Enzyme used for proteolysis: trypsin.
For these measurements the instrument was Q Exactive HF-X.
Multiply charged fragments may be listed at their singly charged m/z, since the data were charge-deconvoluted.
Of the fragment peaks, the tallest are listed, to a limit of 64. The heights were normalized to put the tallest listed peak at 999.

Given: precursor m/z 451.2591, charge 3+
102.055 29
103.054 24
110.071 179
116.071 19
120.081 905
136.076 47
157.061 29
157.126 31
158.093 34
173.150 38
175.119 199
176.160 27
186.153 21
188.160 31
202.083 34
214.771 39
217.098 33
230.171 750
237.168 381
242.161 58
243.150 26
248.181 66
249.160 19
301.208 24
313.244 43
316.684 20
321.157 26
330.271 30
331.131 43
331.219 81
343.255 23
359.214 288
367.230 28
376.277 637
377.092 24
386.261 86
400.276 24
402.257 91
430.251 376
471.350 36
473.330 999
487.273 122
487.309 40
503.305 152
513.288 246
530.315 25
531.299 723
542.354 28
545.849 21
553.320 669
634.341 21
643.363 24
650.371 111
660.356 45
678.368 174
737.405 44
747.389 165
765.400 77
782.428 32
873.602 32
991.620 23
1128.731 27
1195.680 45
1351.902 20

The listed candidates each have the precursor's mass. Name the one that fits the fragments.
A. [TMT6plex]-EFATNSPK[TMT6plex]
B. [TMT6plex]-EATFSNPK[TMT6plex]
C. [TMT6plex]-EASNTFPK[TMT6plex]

The answer is B.

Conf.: 0.99
Peaks accounted for: 102.055 = immonium E, 120.081 = immonium F, 202.083 = int SN, 230.171 = intact tag, 237.168 = y2(2+), 331.219 = a1, 359.214 = b1, 376.277 = y1, 402.257 = a2, 430.251 = b2, 473.330 = y2, 503.305 = a3, 513.288 = b3-H2O, 531.299 = b3, 650.371 = a4, 660.356 = b4-H2O, 678.368 = b4, 737.405 = a5, 747.389 = b5-H2O, 765.400 = b5